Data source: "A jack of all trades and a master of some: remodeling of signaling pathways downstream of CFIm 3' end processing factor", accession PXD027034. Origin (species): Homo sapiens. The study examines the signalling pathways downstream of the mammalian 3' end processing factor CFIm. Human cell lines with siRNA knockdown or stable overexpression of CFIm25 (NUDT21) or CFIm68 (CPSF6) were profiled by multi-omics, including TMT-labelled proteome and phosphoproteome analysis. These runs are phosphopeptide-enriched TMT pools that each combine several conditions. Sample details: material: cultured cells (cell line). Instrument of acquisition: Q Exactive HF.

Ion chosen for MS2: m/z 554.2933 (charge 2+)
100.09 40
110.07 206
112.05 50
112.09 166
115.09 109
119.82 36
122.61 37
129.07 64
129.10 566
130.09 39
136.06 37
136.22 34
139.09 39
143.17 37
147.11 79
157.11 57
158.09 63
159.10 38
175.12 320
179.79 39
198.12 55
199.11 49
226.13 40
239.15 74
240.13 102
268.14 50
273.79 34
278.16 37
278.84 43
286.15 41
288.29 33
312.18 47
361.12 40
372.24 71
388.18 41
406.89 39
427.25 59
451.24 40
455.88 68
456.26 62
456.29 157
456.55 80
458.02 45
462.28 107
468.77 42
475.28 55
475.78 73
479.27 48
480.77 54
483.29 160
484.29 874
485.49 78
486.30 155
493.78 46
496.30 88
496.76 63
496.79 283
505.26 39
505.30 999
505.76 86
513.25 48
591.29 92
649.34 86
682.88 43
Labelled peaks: no assignments
Best candidate: unassigned